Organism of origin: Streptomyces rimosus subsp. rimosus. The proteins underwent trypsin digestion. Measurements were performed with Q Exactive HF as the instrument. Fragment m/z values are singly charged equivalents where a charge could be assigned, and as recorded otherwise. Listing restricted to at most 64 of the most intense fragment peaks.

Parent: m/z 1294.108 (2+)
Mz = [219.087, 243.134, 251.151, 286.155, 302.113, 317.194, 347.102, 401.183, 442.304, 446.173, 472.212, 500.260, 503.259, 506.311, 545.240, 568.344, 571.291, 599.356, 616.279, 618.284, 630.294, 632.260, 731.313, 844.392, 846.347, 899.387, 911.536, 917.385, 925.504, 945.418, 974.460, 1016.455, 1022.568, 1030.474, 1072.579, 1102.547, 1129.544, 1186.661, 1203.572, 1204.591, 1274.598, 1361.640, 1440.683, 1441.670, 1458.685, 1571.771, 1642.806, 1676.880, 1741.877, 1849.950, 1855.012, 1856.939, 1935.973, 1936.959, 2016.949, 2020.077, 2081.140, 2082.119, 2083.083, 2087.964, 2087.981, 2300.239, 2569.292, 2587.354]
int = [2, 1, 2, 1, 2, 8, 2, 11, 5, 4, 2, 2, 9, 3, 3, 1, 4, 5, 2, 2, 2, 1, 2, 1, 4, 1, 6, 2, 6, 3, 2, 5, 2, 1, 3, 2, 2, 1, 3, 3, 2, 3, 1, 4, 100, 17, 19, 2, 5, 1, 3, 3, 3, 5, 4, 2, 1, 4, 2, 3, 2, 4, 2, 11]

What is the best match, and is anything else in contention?
VWDVAC[Carbamidomethyl]DVALPSATQNELDADAAR
How sure: 0.99

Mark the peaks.
ion	m/z
internal EL	243.134
b2	286.155
internal WD	302.113
y3	317.194
internal AC[Carbamidomethyl]D	347.102
b3	401.183
internal DVAC[Carbamidomethyl]	446.173
b4	500.260
y5	503.259
b5	571.291
y6	618.284
b6	731.313
b7	846.347
b8	945.418
y9	974.460
b9	1016.455
b10	1129.544
y11	1203.572
y12	1274.598
y13	1361.640
y14-H2O	1440.683
y14-NH3	1441.670
y14	1458.685
y15	1571.771
y16	1642.806
y17	1741.877
y19	2016.949
y20	2087.964